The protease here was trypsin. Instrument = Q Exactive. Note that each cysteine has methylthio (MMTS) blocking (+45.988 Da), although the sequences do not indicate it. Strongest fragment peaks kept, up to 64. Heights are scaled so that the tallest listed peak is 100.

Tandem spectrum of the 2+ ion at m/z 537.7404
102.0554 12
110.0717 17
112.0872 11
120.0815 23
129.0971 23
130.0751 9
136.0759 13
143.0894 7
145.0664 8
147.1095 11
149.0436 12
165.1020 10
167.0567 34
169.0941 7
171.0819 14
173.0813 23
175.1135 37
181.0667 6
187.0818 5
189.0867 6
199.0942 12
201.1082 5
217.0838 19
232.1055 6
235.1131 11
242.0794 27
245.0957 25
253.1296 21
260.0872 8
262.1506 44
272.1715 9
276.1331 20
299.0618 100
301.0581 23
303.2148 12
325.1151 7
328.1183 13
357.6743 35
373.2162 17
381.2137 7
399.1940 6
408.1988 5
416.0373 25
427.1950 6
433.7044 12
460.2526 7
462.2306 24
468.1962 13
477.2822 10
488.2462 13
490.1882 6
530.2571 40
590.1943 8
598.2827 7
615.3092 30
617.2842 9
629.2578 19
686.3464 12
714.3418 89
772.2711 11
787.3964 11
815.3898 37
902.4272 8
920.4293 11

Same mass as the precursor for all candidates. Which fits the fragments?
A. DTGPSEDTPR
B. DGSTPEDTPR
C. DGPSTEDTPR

B. Matched fragment ions of the b and y series: 5 for A, 10 for B and 5 for C.

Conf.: 99%
Annotation: immonium E 102.0554, immonium R-NH3 112.0872, b3-H2O 242.0794, b3 260.0872, y2 272.1715, y6++ 357.6743, y3 373.2162, y7-H2O++ 399.1940, y7++ 408.1988, y4 488.2462, y5 617.2842, y6 714.3418, y7 815.3898, y8 902.4272